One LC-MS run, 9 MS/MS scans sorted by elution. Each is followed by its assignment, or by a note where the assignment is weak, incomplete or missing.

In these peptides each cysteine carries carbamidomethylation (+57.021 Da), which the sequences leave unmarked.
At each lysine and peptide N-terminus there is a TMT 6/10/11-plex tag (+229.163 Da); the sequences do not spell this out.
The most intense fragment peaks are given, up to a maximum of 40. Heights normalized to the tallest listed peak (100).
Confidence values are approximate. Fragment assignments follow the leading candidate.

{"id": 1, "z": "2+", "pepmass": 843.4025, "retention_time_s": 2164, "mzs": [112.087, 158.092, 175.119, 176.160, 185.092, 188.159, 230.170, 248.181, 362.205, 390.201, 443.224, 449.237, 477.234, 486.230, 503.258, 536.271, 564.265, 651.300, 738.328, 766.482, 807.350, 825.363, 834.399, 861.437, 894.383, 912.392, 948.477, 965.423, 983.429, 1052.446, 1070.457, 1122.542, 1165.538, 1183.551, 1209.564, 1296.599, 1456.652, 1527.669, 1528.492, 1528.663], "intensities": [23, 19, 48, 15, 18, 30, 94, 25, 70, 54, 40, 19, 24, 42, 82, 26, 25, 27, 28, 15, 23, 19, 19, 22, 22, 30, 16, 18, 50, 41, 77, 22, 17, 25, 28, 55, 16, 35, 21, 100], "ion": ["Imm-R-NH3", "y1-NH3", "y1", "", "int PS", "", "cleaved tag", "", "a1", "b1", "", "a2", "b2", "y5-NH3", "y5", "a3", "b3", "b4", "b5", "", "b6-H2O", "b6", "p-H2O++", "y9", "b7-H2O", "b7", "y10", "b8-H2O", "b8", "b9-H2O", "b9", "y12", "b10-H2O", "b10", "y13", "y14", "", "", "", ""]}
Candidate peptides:
1) CSSSSSSASLPSSGR (confidence 99%)
Elemental formula: C62[13C]4H113N20[15N]O28S
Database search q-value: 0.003
From protein: BAG family molecular chaperone regulator 3 (BAG3, O95817)
Residues: 179-193

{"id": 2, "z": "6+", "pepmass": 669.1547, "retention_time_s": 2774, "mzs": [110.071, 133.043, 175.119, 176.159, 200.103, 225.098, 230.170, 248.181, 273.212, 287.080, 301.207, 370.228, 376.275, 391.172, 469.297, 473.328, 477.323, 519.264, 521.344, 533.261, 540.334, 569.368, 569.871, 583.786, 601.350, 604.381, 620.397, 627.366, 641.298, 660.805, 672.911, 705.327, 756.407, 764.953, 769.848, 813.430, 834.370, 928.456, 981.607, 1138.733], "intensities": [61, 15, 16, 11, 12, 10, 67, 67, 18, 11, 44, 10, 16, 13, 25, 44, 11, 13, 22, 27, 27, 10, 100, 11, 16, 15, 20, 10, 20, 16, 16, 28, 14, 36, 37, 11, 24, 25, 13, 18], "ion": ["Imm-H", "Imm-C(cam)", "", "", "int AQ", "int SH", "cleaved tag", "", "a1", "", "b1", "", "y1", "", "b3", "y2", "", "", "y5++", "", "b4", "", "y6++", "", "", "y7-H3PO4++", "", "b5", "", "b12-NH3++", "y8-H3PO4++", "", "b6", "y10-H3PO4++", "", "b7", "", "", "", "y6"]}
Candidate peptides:
1) APAASEGNHTDGAEEAAGSCAQAPSHS(+79.97)PPNKPK isolated at M+1 (confidence 65%)
2) APAASEGN(+0.98)HT(+79.97)DGAEEAAGSCAQAPSHSPPNKPK (confidence 25%)
From protein: Ubiquitin carboxyl-terminal hydrolase BAP1 (BAP1, Q92560)
Residues: 301-333

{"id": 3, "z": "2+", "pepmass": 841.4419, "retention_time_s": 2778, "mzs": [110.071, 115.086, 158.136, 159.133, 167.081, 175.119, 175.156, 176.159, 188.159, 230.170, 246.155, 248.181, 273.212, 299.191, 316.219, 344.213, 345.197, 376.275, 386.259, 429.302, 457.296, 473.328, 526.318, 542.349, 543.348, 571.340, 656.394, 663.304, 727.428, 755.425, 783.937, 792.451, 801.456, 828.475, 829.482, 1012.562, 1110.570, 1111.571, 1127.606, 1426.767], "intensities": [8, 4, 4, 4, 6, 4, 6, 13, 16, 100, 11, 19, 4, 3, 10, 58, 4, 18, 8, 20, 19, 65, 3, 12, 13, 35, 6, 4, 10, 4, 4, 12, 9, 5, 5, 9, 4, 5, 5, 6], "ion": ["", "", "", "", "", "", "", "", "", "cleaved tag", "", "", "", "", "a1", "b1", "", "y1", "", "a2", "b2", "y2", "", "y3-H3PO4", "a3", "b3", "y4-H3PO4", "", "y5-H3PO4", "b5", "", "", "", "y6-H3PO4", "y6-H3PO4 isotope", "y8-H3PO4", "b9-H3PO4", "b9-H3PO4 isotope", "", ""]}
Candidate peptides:
1) NINPSTANS(+79.97)PK isolated at M+1 (confidence 90%)
Elemental formula: C63[13C]8H120N17[15N]2O25P
From protein: Transcriptional coactivator YAP1 (YAP1, P46937)
Residues: 332-342

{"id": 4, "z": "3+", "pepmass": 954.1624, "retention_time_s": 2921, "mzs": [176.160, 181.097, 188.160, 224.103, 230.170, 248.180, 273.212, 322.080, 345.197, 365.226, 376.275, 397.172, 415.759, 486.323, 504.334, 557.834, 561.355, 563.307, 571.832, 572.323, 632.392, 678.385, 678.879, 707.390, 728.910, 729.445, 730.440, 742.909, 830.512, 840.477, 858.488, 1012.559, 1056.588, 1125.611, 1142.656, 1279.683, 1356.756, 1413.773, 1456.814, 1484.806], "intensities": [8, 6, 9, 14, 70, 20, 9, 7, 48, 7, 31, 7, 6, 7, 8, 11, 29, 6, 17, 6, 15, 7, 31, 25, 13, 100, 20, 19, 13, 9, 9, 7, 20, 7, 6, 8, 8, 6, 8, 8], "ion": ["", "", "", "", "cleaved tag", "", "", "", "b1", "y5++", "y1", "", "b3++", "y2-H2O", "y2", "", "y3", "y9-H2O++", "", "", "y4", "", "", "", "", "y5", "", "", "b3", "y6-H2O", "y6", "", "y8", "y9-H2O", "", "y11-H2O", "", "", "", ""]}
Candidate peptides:
1) N(+0.98)QKPS(+79.97)QVNGAPGSPTEPAGQK (confidence 85%)
Elemental formula: C111[13C]12H202N30[15N]3O42P
From protein: Myb-binding protein 1A (MYBBP1A, Q9BQG0)
Residues: 1255-1275

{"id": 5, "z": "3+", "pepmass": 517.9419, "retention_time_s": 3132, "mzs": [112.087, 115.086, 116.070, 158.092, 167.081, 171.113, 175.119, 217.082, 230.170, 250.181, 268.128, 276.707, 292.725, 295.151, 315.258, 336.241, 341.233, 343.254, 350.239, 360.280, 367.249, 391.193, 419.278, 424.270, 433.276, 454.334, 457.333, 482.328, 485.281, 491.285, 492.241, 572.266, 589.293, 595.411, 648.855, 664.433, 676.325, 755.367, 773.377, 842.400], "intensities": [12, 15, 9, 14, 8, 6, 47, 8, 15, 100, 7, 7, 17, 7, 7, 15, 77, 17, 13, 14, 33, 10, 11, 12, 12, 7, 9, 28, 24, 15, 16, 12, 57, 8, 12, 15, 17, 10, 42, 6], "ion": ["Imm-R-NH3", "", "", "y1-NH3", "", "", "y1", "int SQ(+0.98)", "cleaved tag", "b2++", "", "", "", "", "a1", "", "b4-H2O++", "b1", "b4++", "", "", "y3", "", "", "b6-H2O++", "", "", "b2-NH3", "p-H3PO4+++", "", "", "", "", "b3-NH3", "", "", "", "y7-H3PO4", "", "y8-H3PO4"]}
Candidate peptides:
1) LRLSPSPT(+79.97)SQ(+0.98)R (confidence 40%)

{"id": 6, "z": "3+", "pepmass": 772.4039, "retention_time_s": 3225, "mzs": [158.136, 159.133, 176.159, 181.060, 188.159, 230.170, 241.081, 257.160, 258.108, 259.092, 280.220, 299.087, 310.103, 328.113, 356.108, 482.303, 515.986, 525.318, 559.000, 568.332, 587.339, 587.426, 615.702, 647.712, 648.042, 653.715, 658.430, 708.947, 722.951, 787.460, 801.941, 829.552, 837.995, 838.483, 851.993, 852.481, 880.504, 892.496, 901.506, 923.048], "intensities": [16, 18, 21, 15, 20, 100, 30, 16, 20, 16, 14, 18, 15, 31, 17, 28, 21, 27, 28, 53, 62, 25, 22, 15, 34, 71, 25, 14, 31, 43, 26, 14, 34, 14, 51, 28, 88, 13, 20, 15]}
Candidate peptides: none found

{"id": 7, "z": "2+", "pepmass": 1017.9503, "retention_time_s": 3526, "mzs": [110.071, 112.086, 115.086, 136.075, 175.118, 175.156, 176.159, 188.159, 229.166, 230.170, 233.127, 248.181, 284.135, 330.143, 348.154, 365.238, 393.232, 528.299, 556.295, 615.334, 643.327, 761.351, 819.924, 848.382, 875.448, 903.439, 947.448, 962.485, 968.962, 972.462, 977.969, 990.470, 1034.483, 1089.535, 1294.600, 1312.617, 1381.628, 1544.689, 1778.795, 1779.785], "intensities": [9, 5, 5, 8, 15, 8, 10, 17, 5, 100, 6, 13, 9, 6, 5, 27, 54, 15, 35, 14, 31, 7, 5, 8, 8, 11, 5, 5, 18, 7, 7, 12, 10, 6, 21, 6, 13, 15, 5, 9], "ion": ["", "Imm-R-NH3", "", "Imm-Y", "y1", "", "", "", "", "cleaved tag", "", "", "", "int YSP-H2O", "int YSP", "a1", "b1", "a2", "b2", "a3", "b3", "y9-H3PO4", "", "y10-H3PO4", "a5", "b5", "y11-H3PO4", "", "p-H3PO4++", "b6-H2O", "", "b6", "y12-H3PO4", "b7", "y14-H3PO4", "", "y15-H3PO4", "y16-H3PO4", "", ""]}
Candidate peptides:
1) YYSPYSVSGSGSTAGS(+79.97)R (confidence 30%)
2) YYSPYSVSGSGS(+79.97)TAGSR (confidence 25%)
3) YYSPYSVSGS(+79.97)GSTAGSR (confidence 25%)
4) YYSPYSVSGSGST(+79.97)AGSR (confidence 15%)
Too few site-determining ions to place the modification firmly.
From protein: Plectin (PLEC, Q15149)
Residues: 4611-4627

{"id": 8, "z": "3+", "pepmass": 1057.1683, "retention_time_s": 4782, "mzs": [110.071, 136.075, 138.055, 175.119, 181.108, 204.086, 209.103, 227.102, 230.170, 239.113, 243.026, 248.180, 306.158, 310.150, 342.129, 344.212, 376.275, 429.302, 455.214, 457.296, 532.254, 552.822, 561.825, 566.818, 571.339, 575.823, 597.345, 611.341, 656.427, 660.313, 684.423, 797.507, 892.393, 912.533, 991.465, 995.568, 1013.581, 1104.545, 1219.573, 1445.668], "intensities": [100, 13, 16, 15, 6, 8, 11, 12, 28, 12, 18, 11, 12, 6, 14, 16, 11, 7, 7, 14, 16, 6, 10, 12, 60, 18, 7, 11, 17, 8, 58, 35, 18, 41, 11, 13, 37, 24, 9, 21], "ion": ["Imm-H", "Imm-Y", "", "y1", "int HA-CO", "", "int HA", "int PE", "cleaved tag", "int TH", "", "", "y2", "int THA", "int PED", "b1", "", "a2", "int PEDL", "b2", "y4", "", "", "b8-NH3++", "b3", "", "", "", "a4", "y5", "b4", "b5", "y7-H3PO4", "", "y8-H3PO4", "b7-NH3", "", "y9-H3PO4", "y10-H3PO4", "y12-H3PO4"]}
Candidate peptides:
1) NLNIINTHAYNQPEDLVYS(+79.97)QPEMR isolated at M+1 (confidence 98%)
Elemental formula: C132[13C]4H212N36[15N]O46PS
From protein: Tyrosine-protein phosphatase non-receptor type 14 (PTPN14, Q15678)
Residues: 468-491

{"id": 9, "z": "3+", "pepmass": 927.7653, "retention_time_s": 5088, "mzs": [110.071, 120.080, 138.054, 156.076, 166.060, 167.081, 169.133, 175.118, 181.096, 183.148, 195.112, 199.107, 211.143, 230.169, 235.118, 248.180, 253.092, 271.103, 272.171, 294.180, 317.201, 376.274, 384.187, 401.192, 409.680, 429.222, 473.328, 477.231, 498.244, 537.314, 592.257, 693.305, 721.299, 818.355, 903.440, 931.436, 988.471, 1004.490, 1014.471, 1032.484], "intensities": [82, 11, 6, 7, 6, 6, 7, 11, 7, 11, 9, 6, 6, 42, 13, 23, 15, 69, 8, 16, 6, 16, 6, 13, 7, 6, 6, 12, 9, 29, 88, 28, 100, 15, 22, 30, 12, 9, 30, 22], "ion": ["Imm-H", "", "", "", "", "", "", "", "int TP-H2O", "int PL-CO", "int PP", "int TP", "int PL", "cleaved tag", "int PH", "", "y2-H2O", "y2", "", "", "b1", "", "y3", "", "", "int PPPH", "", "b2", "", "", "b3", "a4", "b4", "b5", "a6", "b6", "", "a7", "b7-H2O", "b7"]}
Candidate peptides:
1) SCDEPLTPPPHS(+79.97)PTSMLQLIHD (confidence 55%)
2) SCDEPLTPPPHSPTS(+79.97)MLQLIHD (confidence 20%)
3) SCDEPLTPPPHSPT(+79.97)SMLQLIHD (confidence 10%)
Too few site-determining ions to place the modification firmly.
From protein: Lysine-specific demethylase 2A (KDM2A, Q9Y2K7)
Residues: 707-728

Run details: Species: Homo sapiens. Sample details: strain: KKU-213; material: biliary tract cancer cells; extract: IMAC phosphopeptide enrichment. Digested with trypsin. The instrument used was Q Exactive.